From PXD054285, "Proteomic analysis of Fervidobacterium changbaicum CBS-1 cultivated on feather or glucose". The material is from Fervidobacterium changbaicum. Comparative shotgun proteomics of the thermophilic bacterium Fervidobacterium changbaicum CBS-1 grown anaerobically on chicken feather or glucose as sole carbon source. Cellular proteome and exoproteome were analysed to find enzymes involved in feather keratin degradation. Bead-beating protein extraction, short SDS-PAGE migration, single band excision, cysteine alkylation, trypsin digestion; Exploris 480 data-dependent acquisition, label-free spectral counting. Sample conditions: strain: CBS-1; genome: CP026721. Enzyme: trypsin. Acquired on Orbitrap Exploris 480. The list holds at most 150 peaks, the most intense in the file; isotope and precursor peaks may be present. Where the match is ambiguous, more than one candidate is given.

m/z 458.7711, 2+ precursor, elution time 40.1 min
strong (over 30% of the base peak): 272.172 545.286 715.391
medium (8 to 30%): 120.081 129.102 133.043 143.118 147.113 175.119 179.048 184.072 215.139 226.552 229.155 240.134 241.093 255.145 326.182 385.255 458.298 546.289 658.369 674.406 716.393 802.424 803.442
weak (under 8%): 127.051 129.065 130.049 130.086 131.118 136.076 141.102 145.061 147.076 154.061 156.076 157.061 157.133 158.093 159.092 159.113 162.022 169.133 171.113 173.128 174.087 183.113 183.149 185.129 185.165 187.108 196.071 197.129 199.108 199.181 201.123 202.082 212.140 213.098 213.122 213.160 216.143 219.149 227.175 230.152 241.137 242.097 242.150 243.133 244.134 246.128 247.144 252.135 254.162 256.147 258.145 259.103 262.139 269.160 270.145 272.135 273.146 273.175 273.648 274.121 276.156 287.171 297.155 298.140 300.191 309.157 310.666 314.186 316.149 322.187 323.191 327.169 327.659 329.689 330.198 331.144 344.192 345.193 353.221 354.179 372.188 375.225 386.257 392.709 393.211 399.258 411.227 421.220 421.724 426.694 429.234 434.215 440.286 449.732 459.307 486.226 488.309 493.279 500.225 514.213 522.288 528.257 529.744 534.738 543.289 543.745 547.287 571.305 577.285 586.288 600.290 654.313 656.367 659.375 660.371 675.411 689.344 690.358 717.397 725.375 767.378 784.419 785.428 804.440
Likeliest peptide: LESVLVEK
P(correct): 0.90
Next best: n/a
Molecular formula: C41H73N9O14; Error: -0.1 ppm; Matched intensity: 12%; Bond coverage: 6 of 7; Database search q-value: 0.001
Annotated peaks: y1-H2O = 129.102; y1-NH3 = 130.086; y1 = 147.113; a2 = 215.139; a2 isotope = 216.143; b2 = 243.133; b2 isotope = 244.134; y2-H2O = 258.145; y2 = 276.156; y3 = 375.225; b4-H2O = 411.227; b4 = 429.234; y4 = 488.309; y6 = 674.406; y6 isotope = 675.411; y7-H2O = 785.428; y7 = 803.442; y7 isotope = 804.440